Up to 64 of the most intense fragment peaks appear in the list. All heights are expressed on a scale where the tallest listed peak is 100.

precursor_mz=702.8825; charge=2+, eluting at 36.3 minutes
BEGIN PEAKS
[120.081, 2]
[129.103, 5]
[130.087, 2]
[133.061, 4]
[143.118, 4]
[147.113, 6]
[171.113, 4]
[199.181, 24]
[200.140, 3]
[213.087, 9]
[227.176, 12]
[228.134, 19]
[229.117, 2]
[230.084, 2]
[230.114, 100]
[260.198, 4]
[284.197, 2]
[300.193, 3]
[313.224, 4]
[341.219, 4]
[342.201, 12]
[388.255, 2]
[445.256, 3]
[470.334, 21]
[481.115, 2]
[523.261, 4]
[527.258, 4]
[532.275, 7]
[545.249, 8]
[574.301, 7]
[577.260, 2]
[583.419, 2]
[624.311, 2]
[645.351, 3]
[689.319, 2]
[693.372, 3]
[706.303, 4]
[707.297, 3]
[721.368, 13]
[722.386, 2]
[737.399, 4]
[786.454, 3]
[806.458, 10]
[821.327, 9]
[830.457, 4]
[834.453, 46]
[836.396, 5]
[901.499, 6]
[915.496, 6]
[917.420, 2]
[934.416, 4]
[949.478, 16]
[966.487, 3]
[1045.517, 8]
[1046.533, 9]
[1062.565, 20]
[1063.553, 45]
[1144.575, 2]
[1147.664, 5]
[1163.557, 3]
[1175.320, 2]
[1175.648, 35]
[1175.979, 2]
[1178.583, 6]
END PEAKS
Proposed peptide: LLDPPLHEFLPN (confidence 0.99)
Formula: C67H101N15O18
Theoretical neutral mass: 1403.7449 Da
Matched intensity: 59%
Termini: one end was not made by the enzyme
Residues the ladder does not order: P4-H7
Fragment assignments:
ion	m/z
y2+	230.11
y9+	1063.55
b10+	1175.65
a2+	199.18
b9+	1062.57
y8-NH3+	949.48
int. PPLHEF	721.37
b2+	227.18
b3+	342.20
y2-NH3+	213.09
y9-NH3+	1046.53
int. PPLHE	574.30
y10+	1178.58
b8+	915.50
int. PLHEFL	737.40
y1+	133.06
int. LHEF	527.26
b7+	786.45
int. PPLH	445.26
imm F	120.08
int. LD	229.12
int. PLHEF	624.31

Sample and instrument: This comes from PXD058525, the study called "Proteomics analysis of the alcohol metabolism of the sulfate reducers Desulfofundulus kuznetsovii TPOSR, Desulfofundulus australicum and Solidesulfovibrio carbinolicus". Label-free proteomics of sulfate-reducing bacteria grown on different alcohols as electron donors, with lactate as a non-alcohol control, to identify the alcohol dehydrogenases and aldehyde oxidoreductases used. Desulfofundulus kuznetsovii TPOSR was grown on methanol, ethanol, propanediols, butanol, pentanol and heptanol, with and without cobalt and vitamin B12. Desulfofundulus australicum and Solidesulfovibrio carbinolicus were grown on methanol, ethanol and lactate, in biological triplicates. Recorded for this sample: organism: Desulfofundulus kuznetsovii; strain: TPOSR; material: cells; genotype: wild type; treatment: electron donor: butanol; dose: 5 mM; medium: sulfate basal medium with cobalt and vitamin B12; time: mid-exponential phase; setting: 55 °C. Digestion protease: trypsin. The peptide ions were fragmented by HCD; the mass spectrometer was Orbitrap Exploris 480.